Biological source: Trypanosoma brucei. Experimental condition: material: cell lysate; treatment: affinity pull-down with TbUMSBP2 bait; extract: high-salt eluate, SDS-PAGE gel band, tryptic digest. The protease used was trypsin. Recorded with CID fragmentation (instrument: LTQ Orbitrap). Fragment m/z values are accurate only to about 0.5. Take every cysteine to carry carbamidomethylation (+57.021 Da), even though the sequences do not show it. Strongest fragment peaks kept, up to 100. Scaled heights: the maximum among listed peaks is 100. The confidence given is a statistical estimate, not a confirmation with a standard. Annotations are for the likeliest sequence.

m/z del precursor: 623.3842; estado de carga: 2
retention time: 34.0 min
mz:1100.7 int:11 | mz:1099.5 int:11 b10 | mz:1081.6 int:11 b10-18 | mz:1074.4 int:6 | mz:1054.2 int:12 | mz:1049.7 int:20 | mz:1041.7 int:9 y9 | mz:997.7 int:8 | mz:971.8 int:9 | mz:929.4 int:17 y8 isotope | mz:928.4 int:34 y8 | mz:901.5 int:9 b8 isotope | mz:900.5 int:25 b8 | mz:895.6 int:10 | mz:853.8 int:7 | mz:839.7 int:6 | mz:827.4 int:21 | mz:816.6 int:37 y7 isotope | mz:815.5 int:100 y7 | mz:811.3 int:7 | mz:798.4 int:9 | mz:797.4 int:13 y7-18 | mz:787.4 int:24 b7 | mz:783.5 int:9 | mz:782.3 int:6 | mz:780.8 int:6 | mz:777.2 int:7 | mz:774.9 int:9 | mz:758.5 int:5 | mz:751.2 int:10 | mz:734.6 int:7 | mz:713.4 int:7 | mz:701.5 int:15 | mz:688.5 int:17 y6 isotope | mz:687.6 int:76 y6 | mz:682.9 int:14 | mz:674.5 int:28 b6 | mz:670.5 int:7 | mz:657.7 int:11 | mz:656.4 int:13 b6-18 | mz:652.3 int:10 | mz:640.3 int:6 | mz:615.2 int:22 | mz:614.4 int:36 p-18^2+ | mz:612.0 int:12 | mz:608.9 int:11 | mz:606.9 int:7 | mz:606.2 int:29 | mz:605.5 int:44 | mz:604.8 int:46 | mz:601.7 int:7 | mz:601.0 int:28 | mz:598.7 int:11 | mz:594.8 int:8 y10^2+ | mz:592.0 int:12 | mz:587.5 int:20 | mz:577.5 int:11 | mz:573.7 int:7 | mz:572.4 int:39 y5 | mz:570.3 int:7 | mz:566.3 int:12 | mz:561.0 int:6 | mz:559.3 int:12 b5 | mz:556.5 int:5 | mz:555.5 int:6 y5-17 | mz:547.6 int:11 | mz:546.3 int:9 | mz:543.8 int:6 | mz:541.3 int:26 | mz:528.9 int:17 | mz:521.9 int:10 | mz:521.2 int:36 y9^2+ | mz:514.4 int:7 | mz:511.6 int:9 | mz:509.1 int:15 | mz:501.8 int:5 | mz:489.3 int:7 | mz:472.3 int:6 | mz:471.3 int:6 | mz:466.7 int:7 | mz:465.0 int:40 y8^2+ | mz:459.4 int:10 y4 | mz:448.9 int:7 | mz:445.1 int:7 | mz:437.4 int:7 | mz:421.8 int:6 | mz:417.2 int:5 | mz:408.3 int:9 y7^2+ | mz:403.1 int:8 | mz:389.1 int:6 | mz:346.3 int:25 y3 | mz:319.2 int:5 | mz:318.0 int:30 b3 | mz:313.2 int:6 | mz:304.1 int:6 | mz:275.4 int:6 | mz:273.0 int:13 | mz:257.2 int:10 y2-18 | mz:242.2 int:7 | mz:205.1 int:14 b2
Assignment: GFLIKDIIAQK - 0.99
Modified residues: none
Formula: C59H100N14O15
Monoisotopic mass: 1244.7493 Da
Precursor mass error: +3.7 ppm
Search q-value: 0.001
Source protein: Eukaryotic translation initiation factor 3 subunit A (Tb07.2F2.320, Q57VK2)
Species: Trypanosoma brucei
Neutral mass: 1244.754 Da